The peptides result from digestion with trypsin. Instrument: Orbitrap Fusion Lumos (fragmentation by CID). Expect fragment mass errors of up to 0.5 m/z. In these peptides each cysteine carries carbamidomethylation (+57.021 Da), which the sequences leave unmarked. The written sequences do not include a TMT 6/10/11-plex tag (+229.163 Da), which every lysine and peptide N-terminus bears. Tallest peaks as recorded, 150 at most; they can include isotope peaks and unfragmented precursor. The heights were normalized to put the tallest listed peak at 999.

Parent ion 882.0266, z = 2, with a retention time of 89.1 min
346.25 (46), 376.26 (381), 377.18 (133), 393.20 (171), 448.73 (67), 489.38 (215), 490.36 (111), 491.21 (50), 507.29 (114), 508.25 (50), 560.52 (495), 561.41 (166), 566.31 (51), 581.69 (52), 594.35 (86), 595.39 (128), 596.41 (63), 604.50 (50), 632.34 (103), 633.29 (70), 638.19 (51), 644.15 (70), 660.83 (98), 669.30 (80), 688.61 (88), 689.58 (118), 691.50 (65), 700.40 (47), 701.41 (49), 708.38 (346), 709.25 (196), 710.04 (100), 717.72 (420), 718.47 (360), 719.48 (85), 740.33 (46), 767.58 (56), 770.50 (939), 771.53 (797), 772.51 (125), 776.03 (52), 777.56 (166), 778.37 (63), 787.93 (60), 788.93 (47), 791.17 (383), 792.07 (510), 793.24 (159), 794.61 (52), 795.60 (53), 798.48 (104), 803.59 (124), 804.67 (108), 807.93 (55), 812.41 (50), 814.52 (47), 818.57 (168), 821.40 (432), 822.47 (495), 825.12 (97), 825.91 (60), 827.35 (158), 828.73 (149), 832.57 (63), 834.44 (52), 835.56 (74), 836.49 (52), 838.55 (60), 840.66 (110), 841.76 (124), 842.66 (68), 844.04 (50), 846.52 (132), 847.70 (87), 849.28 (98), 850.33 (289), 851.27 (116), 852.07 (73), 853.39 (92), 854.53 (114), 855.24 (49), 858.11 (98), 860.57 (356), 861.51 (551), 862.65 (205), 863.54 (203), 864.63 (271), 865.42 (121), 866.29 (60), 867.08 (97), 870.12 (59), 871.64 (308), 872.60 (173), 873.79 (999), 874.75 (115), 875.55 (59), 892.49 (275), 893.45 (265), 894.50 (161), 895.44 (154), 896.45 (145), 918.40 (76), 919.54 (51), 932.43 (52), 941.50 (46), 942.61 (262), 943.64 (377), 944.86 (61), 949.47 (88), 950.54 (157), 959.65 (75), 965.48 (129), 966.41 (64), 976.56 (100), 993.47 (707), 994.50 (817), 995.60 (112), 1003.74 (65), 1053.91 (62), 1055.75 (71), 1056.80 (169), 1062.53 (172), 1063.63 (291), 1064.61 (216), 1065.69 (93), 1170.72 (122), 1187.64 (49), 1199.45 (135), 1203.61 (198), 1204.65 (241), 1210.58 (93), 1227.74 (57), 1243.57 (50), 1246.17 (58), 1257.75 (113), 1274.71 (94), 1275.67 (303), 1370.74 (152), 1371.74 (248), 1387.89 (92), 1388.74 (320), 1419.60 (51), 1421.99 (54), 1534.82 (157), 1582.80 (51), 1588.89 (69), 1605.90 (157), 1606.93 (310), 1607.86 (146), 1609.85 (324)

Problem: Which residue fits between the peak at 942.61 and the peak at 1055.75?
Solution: Observed 113.14, residue mass 113.08, matched to leucine or isoleucine (L/I).

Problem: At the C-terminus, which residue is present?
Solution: Lysine (K)

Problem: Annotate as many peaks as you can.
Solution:
- 770.50: y5
- 993.47: b7
- 560.52: y3
- 821.40: b5
- 376.26: y1
- 708.38: b4
- 871.64: y6
- 892.49: b6
- 942.61: y7
- 489.38: y2
- 1203.61: b9
- 709.25: b4+i
- 872.60: y6+i
- 393.20: b1
- 561.41: y3+i
- 1370.74: y11 or b11-NH3
- 377.18: y1+i
- 965.48: a7
- 507.29: b2
- 854.53: y6-NH3
- 1257.75: b10-NH3
- 976.56: b7-NH3
- 1274.71: b10
- 1387.89: b11
- 594.35: b3
- 1055.75: y8
- 566.31: a3
- 508.25: b2+i

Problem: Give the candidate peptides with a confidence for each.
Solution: YNSNLATPIAIK
Match probability: 99%
Competing matches: none found

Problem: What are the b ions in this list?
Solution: b1, b2, b3, b4, b5, b6, b7, b9, b10 and b11.

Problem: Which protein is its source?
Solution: Spindle and kinetochore-associated protein 3 (SKA3, Q8IX90), residues 378 to 389.

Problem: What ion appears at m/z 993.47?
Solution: The peak at m/z 993.47 comes from b7, that is, the first 7 residues (YNSNLAT), charge 1+.